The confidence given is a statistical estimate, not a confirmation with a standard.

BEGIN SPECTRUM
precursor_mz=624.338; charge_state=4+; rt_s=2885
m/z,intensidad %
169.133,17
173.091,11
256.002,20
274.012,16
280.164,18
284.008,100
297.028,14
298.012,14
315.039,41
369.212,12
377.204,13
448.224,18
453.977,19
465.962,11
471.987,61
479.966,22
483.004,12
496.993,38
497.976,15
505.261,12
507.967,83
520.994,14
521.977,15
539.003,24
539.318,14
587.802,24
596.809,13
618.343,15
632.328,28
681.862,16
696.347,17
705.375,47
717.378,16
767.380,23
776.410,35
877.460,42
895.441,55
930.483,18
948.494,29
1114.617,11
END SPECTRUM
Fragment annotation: 377.204 = y3; 505.261 = y4; 618.343 = y5; 705.375 = y6; 776.410 = y7; 877.460 = y8; 948.494 = y9; 696.347 = b6; 767.380 = b7; 895.441 = b8; 448.224 = b8^2; 596.809 = b11^2; 632.328 = b12^2; 681.862 = b13^2; 717.378 = b14^2; 930.483 = y9-18; 1114.617 = y11-18; 587.802 = b11-18^2; 173.091 = int TA; 369.212 = int PVTA; 539.318 = int PVTAVA
Best match: M(+15.99)QLHGIAQPVTAVALATASLQTEK
Est. probability: 0.99
PTMs: oxidation on M1
Chemical formula: C108H184N30O35S
Theoretical neutral mass: 2493.3261 Da
Matched intensity: 46%
Order not shown by the fragments: M1-I6, P9-T11, T22-K24

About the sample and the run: Sample from Homo sapiens. The proteins were cleaved with trypsin. Dissociation method: HCD.